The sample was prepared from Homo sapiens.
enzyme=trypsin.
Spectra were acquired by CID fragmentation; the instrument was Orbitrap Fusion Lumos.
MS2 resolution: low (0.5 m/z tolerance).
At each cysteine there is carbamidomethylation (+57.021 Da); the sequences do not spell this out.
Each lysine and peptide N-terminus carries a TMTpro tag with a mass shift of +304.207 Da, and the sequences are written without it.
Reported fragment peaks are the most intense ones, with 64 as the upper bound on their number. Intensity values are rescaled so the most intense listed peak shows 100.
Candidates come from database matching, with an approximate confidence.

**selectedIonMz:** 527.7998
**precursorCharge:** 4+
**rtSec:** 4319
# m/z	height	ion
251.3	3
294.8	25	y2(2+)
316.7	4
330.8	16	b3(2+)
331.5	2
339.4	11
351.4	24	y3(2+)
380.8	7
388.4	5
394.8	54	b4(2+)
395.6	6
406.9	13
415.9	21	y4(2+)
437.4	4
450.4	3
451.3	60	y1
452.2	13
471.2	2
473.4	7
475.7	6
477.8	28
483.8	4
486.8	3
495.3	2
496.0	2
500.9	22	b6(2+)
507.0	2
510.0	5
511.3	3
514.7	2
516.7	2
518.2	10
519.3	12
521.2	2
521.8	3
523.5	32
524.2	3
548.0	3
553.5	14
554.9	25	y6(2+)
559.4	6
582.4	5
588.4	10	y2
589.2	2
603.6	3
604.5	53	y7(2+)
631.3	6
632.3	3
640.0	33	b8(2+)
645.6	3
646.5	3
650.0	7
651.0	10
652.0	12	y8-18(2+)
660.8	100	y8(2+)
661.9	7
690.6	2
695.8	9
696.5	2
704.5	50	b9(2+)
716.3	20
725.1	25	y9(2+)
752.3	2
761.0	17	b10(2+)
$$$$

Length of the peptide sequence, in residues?
Residue count: 12.

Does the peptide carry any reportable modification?
Modifications to report: none.

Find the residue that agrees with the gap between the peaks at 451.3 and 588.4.
The spacing comes out at 137.1. That corresponds to histidine (H), residue mass 137.1.

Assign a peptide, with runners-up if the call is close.
FAHQLVYDELHK
Confidence in the match: 0.99

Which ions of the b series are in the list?
b3, b4, b6, b8, b9 and b10.

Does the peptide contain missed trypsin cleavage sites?
No site was missed.

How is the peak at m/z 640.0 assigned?
m/z 640.0 = b8(2+); the first 8 residues (FAHQLVYD), charge 2+.